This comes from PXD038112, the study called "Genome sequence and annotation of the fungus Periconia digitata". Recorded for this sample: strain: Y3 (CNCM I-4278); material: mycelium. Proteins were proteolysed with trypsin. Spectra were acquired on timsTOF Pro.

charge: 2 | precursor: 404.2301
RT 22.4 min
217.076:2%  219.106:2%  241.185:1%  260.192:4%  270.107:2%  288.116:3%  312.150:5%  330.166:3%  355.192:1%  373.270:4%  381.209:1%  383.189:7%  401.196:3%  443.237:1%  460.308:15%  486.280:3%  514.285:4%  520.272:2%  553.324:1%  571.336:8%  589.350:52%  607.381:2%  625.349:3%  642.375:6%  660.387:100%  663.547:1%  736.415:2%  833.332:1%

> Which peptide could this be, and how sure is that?
FAESLLK (confidence 99%)

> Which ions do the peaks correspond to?
260.192 (y2) | 460.308 (y4) | 589.350 (y5) | 660.387 (y6) | 571.336 (y5-H2O) | 642.375 (y6-H2O) | 330.166 (internal ESL)

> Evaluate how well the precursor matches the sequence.
The calculated value is m/z 404.2342, and the resulting error is -10.1 ppm.

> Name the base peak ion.
The ion y6 accounts for m/z 660.387: the last 6 residues (AESLLK), charge 1+.

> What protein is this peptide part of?
Malate dehydrogenase (PDIGIT_LOCUS4248, A0A9W4UA77), residues 256 to 262.

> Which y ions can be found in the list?
y2, y4, y5 and y6.